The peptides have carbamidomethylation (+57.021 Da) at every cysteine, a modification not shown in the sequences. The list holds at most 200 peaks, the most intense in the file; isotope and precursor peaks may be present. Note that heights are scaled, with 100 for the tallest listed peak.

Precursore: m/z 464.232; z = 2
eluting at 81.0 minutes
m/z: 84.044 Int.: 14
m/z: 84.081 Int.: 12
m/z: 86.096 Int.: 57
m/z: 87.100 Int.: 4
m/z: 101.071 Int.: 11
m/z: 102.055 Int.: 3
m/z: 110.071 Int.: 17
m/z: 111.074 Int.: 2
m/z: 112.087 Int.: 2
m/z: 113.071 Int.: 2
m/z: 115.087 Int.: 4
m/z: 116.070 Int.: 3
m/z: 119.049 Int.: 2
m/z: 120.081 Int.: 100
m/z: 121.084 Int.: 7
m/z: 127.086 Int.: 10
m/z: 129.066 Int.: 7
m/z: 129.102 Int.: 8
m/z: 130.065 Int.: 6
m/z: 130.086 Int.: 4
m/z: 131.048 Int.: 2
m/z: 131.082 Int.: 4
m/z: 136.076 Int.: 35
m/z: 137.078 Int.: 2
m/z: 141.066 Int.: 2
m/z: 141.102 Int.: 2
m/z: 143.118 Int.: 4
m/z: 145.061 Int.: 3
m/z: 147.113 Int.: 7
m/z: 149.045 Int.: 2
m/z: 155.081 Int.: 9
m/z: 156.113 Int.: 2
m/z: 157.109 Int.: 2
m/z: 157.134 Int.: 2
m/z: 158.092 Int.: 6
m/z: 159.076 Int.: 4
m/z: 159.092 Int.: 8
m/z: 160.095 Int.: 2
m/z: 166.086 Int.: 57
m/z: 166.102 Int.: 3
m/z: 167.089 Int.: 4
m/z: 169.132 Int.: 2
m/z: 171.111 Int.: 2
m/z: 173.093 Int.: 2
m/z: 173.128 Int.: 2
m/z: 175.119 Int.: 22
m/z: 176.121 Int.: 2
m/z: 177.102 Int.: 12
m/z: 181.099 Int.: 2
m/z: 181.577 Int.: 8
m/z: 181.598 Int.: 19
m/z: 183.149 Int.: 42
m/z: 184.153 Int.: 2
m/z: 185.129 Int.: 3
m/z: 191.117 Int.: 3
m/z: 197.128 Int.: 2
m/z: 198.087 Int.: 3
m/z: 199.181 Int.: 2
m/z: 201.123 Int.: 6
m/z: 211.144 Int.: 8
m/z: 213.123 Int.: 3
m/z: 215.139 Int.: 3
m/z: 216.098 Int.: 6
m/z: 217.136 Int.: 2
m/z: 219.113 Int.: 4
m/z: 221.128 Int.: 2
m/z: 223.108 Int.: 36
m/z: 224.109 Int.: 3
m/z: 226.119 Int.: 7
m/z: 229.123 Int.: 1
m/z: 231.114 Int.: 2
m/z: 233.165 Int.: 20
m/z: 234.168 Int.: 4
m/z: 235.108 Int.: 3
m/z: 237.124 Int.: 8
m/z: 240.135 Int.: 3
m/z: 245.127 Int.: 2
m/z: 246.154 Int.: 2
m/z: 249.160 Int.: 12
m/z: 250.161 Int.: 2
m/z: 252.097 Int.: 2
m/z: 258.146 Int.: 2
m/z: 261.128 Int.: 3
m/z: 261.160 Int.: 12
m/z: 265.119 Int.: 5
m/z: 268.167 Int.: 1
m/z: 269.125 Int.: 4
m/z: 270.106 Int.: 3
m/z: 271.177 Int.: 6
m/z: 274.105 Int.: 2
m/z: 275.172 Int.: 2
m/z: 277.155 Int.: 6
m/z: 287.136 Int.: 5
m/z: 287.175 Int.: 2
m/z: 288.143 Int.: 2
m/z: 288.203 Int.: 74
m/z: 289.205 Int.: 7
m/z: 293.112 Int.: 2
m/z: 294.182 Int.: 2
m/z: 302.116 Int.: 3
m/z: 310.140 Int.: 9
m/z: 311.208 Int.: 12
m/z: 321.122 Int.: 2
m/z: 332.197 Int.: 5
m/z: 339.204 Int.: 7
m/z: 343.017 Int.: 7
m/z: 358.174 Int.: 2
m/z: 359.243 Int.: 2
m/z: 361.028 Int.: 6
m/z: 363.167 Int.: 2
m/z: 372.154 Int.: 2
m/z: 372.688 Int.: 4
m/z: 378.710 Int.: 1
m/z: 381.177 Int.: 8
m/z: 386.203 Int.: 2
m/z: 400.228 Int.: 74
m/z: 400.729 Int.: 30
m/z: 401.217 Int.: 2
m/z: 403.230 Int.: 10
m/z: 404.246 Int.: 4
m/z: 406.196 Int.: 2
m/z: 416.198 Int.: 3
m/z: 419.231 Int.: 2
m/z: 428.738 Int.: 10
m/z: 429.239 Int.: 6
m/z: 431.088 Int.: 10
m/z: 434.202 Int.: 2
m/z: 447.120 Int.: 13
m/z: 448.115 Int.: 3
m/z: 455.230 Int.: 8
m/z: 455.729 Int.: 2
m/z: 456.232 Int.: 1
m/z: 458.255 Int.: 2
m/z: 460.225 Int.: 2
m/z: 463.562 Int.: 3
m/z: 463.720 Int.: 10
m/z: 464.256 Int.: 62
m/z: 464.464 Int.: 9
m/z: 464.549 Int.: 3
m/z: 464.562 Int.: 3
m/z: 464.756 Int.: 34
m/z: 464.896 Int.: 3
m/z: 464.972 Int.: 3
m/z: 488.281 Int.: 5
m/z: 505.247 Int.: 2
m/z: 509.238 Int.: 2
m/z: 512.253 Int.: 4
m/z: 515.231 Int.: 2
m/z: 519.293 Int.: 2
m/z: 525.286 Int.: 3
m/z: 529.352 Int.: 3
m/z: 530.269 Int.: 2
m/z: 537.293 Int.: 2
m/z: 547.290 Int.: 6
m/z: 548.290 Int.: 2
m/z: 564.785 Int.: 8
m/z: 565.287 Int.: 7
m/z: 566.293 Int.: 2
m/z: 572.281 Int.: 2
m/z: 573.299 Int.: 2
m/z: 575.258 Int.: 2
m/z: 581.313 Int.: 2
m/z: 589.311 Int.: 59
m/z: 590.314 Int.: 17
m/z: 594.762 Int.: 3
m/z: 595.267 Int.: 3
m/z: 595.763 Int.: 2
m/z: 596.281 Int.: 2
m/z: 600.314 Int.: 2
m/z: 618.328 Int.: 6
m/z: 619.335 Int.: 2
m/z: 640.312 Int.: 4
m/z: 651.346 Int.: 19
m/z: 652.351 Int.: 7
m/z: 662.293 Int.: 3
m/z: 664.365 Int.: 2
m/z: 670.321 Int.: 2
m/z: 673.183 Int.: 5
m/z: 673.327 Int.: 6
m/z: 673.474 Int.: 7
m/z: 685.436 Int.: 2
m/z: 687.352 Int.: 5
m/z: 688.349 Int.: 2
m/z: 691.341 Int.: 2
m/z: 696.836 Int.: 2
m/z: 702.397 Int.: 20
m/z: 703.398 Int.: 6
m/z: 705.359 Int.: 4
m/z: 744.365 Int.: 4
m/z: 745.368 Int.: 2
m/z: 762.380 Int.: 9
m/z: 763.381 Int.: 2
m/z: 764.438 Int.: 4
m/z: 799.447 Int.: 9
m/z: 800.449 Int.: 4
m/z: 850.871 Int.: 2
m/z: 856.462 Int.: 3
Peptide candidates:
#1 IFASQASGF | 99%
Modifications: none
Calculated monoisotopic mass: 926.4498 Da
Intensity explained: 29%
Protein match: Collagen alpha-1(XIV) chain (COL14A1, Q05707)
Residues: 899-907
Protein's organism: Homo sapiens
Specificity: one end was not made by the enzyme
Residues whose order the peaks leave open: I1-F2
Peak annotations: 166.09 is y1 | 223.11 is y2 | 310.14 is y3 | 381.18 is y4 | 509.24 is y5 | 261.16 is b2 | 332.20 is b3 | 419.23 is b4 | 547.29 is b5 | 618.33 is b6 | 705.36 is b7 | 762.38 is b8 | 363.17 is y4-H2O | 401.22 is b4-H2O | 600.31 is b6-H2O | 687.35 is b7-H2O | 744.37 is b8-H2O | 233.17 is a2 | 519.29 is a5 | 455.23 is p-H2O++ | 198.09 is internal ASG-H2O | 216.10 is internal ASG | 269.13 is internal ASQ-H2O | 287.14 is internal ASQ | 358.17 is internal ASQA | 434.20 is internal FASQ | 84.04 is imm Q-NH3 | 86.10 is imm L/I | 101.07 is imm Q | 120.08 is imm F | 87.10 is imm L/I M+1 | 121.08 is imm F M+1 | 167.09 is y1 M+1 | 224.11 is y2 M+1 | 234.17 is a2 M+1 | 455.73 is p-H2O++ M+1 | 456.23 is p-H2O++ M+2 | 548.29 is b5 M+1 | 619.34 is b6 M+1 | 745.37 is b8-H2O M+1 | 763.38 is b8 M+1

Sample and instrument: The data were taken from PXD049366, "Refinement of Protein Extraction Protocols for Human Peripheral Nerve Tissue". Taxonomy: Homo sapiens. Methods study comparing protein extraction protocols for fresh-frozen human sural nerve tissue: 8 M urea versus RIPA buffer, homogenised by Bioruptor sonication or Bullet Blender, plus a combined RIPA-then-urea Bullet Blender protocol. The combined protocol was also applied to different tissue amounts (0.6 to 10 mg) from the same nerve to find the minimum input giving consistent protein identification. Sample details: material: sural nerve tissue, fresh frozen; extract: RIPA buffer then 8 M urea, Bullet Blender; dose: 4700 µg tissue. Enzyme: trypsin. Setup: Orbitrap Eclipse, HCD.